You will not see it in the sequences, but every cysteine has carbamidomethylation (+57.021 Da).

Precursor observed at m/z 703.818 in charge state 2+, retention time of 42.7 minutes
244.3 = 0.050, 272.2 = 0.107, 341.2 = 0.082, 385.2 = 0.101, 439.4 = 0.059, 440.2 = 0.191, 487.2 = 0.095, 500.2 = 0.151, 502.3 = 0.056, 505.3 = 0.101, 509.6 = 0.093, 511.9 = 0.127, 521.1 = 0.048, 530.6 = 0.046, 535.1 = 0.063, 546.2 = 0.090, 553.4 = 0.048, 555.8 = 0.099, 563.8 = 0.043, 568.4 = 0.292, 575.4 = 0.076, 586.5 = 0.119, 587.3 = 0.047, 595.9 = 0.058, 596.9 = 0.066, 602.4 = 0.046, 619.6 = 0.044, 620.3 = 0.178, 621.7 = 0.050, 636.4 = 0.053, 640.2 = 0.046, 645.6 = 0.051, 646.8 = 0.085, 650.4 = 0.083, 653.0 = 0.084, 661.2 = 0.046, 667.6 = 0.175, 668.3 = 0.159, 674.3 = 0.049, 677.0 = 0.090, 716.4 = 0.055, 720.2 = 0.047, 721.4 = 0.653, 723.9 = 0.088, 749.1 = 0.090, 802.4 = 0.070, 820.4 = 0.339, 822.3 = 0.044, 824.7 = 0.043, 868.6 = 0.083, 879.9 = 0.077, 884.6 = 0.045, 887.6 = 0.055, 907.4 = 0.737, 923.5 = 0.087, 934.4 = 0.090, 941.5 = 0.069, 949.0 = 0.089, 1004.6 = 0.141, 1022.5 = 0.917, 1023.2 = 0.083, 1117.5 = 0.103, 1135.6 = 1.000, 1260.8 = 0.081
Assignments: y4 (505.3) | y5 (620.3) | y6 (721.4) | y7 (820.4) | y8 (907.4) | y9 (1022.5) | y9(2+) (511.9) | y10 (1135.6) | y10(2+) (568.4) | b3 (272.2) | b4 (385.2) | b5 (500.2) | b6 (587.3) | y5-H2O (602.4) | y7-H2O (802.4) | b9-H2O (884.6) | y10-H2O or a11 (1117.5)
Best hit: DGVLDSVTDQDS[Formyl]K
P(correct): 85%
Mods: formylation on S12; Molecular formula: C56H91N15O27; Calculated monoisotopic mass: 1405.6209 Da; Bonds covered: 7 of 12

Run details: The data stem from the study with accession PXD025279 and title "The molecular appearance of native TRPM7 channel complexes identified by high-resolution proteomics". The proteins were cleaved with trypsin. The mass spectrometer used for acquisition was LTQ Orbitrap Elite. The fragment scans are low resolution (about ±0.5 m/z).